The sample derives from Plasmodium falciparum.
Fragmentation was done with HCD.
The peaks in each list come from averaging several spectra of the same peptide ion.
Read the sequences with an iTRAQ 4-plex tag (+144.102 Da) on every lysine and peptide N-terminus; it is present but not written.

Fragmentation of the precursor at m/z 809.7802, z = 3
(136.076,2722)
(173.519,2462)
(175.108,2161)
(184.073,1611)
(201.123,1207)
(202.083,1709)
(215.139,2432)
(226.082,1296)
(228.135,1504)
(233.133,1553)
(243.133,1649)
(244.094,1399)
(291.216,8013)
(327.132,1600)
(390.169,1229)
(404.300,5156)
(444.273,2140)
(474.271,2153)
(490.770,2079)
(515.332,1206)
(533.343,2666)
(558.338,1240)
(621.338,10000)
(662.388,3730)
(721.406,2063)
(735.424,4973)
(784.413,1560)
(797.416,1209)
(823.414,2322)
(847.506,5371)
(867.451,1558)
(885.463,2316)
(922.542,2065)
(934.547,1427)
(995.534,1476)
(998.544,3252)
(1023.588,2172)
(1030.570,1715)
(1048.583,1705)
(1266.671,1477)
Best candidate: ISEFIISNINETIFEEIK
Reliability: 99%
Modified residues: only the fixed ones; Chemical formula: C106[13C]6H179N23[15N]2O34; Calculated mass: 2426.3188 Da; Intensity explained: 62%; Backbone bonds with an ion: 12 of 17
What each peak is:
internal SN-H2O 184.07
internal IS 201.12
internal SN 202.08
internal TI 215.14
internal NE-H2O 226.08
internal NI 228.14
internal EI 243.13
internal NE 244.09
y1 291.22
y2 404.30
b3 474.27
y3-H2O 515.33
y3 533.34
b4 621.34
y4 662.39
b6 847.51
y6 922.54
b7 934.55
y7 1023.59
b8-H2O 1030.57
b8 1048.58
y9 1266.67